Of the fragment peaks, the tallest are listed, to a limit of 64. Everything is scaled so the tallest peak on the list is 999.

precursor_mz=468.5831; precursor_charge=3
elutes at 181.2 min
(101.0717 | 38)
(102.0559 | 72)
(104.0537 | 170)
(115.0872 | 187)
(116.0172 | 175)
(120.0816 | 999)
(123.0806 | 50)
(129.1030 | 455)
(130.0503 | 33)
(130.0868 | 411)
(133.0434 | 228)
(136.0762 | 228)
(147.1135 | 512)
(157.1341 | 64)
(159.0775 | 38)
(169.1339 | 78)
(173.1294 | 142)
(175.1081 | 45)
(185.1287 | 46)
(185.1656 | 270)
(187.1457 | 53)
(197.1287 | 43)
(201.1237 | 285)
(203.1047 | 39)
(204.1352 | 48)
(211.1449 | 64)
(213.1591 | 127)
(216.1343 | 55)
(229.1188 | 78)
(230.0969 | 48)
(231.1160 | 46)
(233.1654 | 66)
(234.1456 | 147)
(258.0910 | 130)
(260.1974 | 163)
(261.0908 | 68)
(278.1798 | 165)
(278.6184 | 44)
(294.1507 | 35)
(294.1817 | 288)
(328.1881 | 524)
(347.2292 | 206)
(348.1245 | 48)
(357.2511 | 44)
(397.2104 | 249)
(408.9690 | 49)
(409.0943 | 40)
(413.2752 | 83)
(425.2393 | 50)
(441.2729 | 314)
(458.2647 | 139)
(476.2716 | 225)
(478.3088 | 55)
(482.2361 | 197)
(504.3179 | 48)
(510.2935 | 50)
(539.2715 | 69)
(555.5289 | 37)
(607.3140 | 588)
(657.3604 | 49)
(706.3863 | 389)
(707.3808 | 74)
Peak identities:
147.1135: y1 +K
260.1974: y2 +L
347.2292: y3 +S
476.2716: y4 +E
607.3140: y5 +M
706.3863: y6 +V
482.2361: y8 2+ +PC(cam)
213.1591: b2 +LV
328.1881: b3 +D
441.2729: b4 +L
129.1030: y1-H2O
130.0868: y1-NH3
458.2647: y4-H2O
185.1656: a2
413.2752: a4
173.1294: internal SL-CO
201.1237: internal SL
211.1449: internal LP
229.1188: internal DL
230.0969: internal PC(cam)-CO
231.1160: internal VM
258.0910: internal PC(cam)
261.0908: internal ME
348.1245: internal MES
425.2393: internal VDLP
102.0559: immonium E
104.0537: immonium M
133.0434: immonium C(cam)
Likeliest peptide: LVDLPC(cam)VMESLK 99%
PTMs: carbamidomethylation on C6
Calculated mass: 1402.7200 Da
Precursor error: +5.3 ppm
Intensity explained: 62%
Source protein: Transcription initiation factor TFIID subunit 7 (TAF7, Q15545)
Position in protein: 67-78
Observed mass: 1402.727 Da
Stretches of unproven order: L1-V2, P5-C6

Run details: The specimen is from Homo sapiens. Experimental condition: material: colorectal tissue, microdissected cells (FFPE); clinical group: adenoma. Proteolysis was carried out with trypsin. The data were collected using HCD fragmentation.